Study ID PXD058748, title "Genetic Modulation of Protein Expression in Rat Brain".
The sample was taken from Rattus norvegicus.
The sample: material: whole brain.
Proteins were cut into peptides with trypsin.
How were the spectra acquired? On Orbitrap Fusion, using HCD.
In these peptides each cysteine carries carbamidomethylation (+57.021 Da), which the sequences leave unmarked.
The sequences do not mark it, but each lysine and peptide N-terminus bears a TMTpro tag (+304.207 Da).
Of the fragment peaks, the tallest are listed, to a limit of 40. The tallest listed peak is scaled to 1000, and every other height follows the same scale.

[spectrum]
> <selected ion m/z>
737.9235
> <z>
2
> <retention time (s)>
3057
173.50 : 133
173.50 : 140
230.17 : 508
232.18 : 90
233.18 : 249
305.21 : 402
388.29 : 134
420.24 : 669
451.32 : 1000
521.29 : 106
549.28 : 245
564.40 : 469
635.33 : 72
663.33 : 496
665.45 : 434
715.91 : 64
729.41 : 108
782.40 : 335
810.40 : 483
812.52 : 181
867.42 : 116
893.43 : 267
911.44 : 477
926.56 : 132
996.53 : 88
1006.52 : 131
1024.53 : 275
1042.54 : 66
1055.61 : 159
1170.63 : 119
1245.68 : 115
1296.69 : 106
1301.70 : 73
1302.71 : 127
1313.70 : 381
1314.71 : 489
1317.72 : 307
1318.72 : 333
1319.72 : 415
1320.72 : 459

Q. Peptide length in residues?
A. 7 residues long.

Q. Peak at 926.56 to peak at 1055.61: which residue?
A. A difference of 129.05 is observed; it matches glutamate (E), residue mass 129.04.

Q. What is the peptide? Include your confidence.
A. DENFTLK
Assignment confidence: firm

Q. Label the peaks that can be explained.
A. [(451.32, "y(1)"), (564.40, "y(2)"), (665.45, "y(3)"), (812.52, "y(4)"), (926.56, "y(5)"), (1055.61, "y(6)"), (420.24, "b(1)"), (549.28, "b(2)"), (663.33, "b(3)"), (810.40, "b(4)"), (911.44, "b(5)"), (1024.53, "b(6)"), (893.43, "b(5)-H2O"), (1006.52, "b(6)-H2O"), (521.29, "a(2)"), (635.33, "a(3)"), (782.40, "a(4)"), (996.53, "a(6)"), (729.41, "precursor-NH3++"), (305.21, "cleaved tag")]

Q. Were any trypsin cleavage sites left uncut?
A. None were missed.

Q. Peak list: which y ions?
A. y1, y2, y3, y4, y5 and y6.